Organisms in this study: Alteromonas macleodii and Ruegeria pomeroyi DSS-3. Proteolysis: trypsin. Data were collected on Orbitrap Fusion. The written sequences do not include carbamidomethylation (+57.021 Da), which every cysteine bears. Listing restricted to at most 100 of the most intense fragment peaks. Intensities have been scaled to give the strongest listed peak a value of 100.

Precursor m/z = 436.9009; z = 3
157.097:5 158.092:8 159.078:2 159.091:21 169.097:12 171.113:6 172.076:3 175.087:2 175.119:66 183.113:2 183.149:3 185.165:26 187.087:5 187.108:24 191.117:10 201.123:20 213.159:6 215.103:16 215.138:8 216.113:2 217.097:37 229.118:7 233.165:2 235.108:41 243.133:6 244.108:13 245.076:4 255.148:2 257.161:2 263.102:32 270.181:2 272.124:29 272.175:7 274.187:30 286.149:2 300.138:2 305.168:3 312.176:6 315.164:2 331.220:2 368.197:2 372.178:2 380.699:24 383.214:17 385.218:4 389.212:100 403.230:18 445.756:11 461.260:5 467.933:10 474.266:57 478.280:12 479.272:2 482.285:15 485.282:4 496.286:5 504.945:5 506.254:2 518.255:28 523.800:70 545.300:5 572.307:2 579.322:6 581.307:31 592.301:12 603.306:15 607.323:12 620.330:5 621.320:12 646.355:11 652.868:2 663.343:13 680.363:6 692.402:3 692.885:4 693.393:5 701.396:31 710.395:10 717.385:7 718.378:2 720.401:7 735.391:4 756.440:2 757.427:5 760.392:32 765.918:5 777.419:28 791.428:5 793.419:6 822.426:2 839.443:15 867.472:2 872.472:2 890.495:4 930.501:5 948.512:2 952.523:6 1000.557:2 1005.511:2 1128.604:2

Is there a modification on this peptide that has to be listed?
No reportable modification.

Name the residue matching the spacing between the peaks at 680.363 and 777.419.
The residue matching the gap of 97.056 is proline (P), residue mass 97.053.

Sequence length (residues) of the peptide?
Number of residues: 11.

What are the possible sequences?
FDVGLPAMFRR
ID confidence: firm

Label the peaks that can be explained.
{"389.21": "y6²⁺", "523.80": "y9²⁺", "175.12": "y1", "474.27": "y8²⁺", "235.11": "a2", "263.10": "b2", "760.39": "y6-NH3", "581.31": "y10²⁺", "272.12": "int(DVG)", "777.42": "y6", "187.11": "int(DV-CO)", "380.70": "y6-NH3²⁺", "215.10": "int(DV)", "603.31": "int(PAMFR)", "663.34": "y5-NH3", "592.30": "y4-NH3", "169.10": "int(PA)", "445.76": "y7²⁺", "158.09": "y1-NH3", "171.11": "int(GL)", "680.36": "y5", "930.50": "y8-NH3", "461.26": "y3-NH3", "157.10": "int(VG)", "890.50": "y7", "305.17": "y4²⁺", "270.18": "int(VGL)", "300.14": "int(PAM)", "572.31": "y10-H2O²⁺", "506.25": "int(AMFR)", "331.22": "y2"}
Probably co-isolated: LVEPLRELFKDEVR [z=4] - b2 213.16, y2 274.19, y3 403.23, y4 518.26, y5 646.36, y6 793.42